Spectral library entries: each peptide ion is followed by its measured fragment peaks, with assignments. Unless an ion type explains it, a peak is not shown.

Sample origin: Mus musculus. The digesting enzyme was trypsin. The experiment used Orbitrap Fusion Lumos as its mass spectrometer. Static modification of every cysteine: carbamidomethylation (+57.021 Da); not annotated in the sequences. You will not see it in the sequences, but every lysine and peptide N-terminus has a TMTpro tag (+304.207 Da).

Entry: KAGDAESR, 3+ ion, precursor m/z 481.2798
<pre>
(112.087 11) [imm R-17]
(158.092 23) [y1-17]
(175.119 56) [y1]
(245.124 20) [y2-17]
(262.151 100) [y2]
(305.214 31) [whole tag]
(462.230 99) [y4]
(490.804 28) [b4^2]
(526.322 6) [b5^2]
(590.843 6) [b6^2]
(705.315 23) [y7]
</pre>
Estimated confidence: very strong

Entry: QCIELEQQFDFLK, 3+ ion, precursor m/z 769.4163
<pre>
(120.080 23) [imm F]
(215.139 6) [int(IE-28)]
(235.107 4) [int(FD-28)]
(240.097 20) [int(EQ-18)]
(243.133 9) [int(IE)]
(257.124 6) [int(QQ)]
(258.106 8) [int(EQ)]
(263.102 6) [int(FD)]
(305.214 16) [whole tag]
(391.161 3) [int(QFD)]
(433.272 23) [b1]
(451.319 80) [y1]
(564.403 34) [y2]
(565.307 6) [a2]
(593.302 42) [b2]
(678.391 16) [a3]
(706.386 32) [b3]
(711.471 22) [y3]
(807.433 9) [a4]
(826.497 22) [y4]
(835.429 100) [b4]
(920.515 6) [a5]
(948.511 36) [b5]
(973.564 16) [y5]
(1049.562 4) [a6]
(1077.554 32) [b6]
(1205.612 9) [b7]
</pre>
Estimated confidence: very strong

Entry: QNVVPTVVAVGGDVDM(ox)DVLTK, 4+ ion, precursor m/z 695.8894
<pre>
(171.112 6) [int(VA)]
(181.097 15) [int(PT-18)]
(199.107 7) [int(PT)]
(230.077 3) [int(GGD)]
(263.069 8) [int(DM(ox))]
(270.181 6) [int(VVA)]
(280.165 16) [int(VPT-18)]
(298.176 9) [int(VPT)]
(305.214 16) [whole tag]
(329.145 5) [int(VGGD)]
(369.249 5) [int(VVAV)]
(378.096 9) [int(DM(ox)D)]
(397.243 9) [int(VVPT)]
(433.272 9) [b1]
(451.319 59) [y1]
(468.280 10) [int(PTVVA)]
(477.164 4) [int(DVDM(ox))]
(547.315 35) [b2]
(552.367 48) [y2]
(618.388 18) [a3]
(646.383 71) [b3]
(647.440 4) [y3-18]
(665.450 38) [y3]
(745.451 100) [b4]
(764.519 6) [y4]
(879.544 6) [y5]
(925.539 9) [b6-18]
(943.551 6) [b6]
(1024.609 9) [b7-18]
(1042.619 8) [b7]
</pre>
Estimated confidence: very strong